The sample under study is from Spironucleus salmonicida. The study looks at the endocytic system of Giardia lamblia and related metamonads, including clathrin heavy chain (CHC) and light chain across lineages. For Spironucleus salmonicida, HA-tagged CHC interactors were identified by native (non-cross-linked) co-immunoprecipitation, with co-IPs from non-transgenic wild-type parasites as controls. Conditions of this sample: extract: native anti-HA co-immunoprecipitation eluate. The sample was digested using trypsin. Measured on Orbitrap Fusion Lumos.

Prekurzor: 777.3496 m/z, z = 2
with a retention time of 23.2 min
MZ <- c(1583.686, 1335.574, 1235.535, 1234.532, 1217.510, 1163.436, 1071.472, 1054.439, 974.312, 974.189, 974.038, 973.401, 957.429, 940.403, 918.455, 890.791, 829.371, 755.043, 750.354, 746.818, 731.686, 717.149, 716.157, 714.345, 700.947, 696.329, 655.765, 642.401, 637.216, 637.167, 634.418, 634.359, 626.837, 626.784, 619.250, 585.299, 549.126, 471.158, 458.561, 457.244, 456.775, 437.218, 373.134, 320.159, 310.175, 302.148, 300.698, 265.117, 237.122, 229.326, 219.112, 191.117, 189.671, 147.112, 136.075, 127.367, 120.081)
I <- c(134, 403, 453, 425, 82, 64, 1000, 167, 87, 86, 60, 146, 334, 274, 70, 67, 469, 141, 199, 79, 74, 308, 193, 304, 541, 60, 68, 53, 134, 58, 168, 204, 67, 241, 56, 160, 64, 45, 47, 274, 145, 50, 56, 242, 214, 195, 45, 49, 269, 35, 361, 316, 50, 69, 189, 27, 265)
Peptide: FATYNQDEQFYK 0.99
Modified residues: none
Elemental formula: C72H96N16O23
Theoretical neutral mass: 1552.6834 Da
Backbone bonds with an ion: 10 of 11
Observed mass: 1552.685 Da
Assignments:
y1 147.112
y2 310.175
y3 457.244
y4 585.299
y5 714.345
y6 829.371
y7 957.429
y8 1071.472
y9 1234.532
y10 1335.574
b2 219.112
b3 320.159
y5-H2O 696.329
y7-NH3 940.403
y8-NH3 1054.439
y9-NH3 1217.510
b3-H2O 302.148
a2 191.117
int TY-CO 237.122
int TY 265.117
int QDE 373.134
Imm-F 120.081
Imm-Y 136.075
y9 M+1 1235.535